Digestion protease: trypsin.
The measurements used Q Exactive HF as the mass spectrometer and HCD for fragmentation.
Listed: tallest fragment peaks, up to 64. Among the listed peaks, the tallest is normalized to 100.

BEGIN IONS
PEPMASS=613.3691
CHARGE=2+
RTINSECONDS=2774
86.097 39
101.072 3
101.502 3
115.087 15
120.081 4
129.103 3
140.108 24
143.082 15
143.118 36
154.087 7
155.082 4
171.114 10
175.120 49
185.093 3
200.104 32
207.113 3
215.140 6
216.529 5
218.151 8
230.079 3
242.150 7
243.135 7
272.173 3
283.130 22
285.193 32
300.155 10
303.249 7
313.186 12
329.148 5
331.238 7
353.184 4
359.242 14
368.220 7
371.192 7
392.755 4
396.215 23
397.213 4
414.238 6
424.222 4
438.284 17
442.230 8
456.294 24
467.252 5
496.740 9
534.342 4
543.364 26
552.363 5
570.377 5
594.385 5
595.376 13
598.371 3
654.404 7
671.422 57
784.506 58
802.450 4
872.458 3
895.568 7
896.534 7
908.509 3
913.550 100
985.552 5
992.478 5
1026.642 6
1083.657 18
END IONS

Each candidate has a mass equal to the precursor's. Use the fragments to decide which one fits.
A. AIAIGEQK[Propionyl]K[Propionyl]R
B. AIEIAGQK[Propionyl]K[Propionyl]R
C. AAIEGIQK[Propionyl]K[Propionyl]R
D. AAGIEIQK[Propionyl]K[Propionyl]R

The answer is D, AAGIEIQK[Propionyl]K[Propionyl]R. Count of matched b and y ions: 4 for A, 4 for B, 9 for C and 13 for D.

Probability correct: 0.90
Fragment ions: 175.120 [y1+]; 359.242 [y2+]; 543.364 [y3+]; 671.422 [y4+]; 784.506 [y5+]; 392.755 [y5++]; 913.550 [y6+]; 1026.642 [y7+]; 1083.657 [y8+]; 143.082 [b2+]; 200.104 [b3+]; 313.186 [b4+]; 442.230 [b5+]; 424.222 [b5-H2O+]; 115.087 [a2+]; 285.193 [a4+]; 414.238 [a5+]; 143.118 [internal-GI-CO]; 171.114 [internal-GI]; 215.140 [internal-IE-CO]; 242.150 [internal-IQ]; 243.135 [internal-IE]; 300.155 [internal-GIE]; 353.184 [internal-EIQ-H2O]; 371.192 [internal-EIQ]; 86.097 [L/I immonium]; 101.072 [Q immonium]